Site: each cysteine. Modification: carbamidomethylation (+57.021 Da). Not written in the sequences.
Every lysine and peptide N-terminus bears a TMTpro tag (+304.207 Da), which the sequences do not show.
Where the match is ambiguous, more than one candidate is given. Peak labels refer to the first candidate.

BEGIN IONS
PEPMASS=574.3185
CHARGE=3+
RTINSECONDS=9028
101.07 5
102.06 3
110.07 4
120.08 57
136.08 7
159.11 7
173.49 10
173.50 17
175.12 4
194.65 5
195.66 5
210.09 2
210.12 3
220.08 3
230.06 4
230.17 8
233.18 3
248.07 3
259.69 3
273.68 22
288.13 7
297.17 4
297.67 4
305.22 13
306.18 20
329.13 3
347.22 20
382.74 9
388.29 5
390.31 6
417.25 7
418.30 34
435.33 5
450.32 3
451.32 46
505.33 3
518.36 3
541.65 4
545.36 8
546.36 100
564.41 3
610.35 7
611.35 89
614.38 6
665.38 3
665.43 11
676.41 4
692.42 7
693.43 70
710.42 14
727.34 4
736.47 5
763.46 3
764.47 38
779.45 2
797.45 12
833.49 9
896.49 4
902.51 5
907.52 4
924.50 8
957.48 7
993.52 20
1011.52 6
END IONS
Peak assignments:
y1	451.32
y2	611.35
y2^2	306.18
y3	710.42
y4	797.45
y5	957.48
b1	418.30
b2	546.36
b3	693.43
b4	764.47
b5	924.50
b6	1011.52
y2-NH3^2	297.67
b3-NH3	676.41
b6-H2O	993.52
a1	390.31
a2	518.36
a3	665.43
a4	736.47
internal CS-CO	220.08
internal CS-H2O	230.06
internal CS	248.07
immonium Q	101.07
immonium F	120.08
intact tag	305.22
Best hit: IQFACSVCK (99%)
Modifications: only the fixed ones | Calculated mass: 1719.9297 Da | Error: +2.3 ppm | Matched intensity: 71% | Cleavages seen: 8 of 8 | Source protein: A-kinase anchor protein 8 (Akap8, Q9DBR0) | Protein positions: 385-393 | Organism: Mus musculus | Order not fixed by the main ion series: none

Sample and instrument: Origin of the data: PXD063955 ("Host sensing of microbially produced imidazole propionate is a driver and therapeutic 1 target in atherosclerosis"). The biological source of the sample is Mus musculus. Peptides were produced with trypsin as the protease. MS/MS on Orbitrap Fusion, fragmentation by HCD.